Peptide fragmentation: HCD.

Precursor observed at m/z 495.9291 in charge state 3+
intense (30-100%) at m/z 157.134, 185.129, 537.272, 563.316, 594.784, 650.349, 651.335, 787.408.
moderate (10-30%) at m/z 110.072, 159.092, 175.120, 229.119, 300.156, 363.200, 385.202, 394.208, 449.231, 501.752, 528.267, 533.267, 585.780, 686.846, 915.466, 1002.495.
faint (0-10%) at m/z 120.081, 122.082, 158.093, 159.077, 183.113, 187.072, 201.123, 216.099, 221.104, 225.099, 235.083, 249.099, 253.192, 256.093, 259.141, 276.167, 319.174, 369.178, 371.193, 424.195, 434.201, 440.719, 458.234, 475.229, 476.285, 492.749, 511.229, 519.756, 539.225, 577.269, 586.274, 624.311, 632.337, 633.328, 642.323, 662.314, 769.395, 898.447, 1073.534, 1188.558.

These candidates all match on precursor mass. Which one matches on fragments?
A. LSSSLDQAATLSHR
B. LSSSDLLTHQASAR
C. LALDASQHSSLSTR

Answer C: LALDASQHSSLSTR.

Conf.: 99%
Fragment matches:
  175.12 y1
  276.17 y2
  363.20 y3
  476.29 y4
  563.32 y5
  650.35 y6
  787.41 y7
  394.21 y7 2+
  915.47 y8
  458.23 y8 2+
  1002.50 y9
  501.75 y9 2+
  1073.53 y10
  537.27 y10 2+
  1188.56 y11
  594.78 y11 2+
  686.85 y13 2+
  185.13 b2
  158.09 y1-NH3
  259.14 y2-NH3
  632.34 y6-H2O
  633.33 y6-NH3
  769.40 y7-H2O
  385.20 y7-H2O 2+
  898.45 y8-NH3
  449.23 y8-H2O 2+
  492.75 y9-H2O 2+
  528.27 y10-H2O 2+
  585.78 y11-H2O 2+
  586.27 y11-NH3 2+
  642.32 y12-H2O 2+
  157.13 a2
  159.08 internal AS
  183.11 internal SL-H2O
  187.07 internal DA
  201.12 internal SL
  216.10 internal SQ
  225.10 internal HS
  229.12 internal LD
  300.16 internal ALD
  371.19 internal ALDA
  424.20 internal ASQH
  110.07 immonium H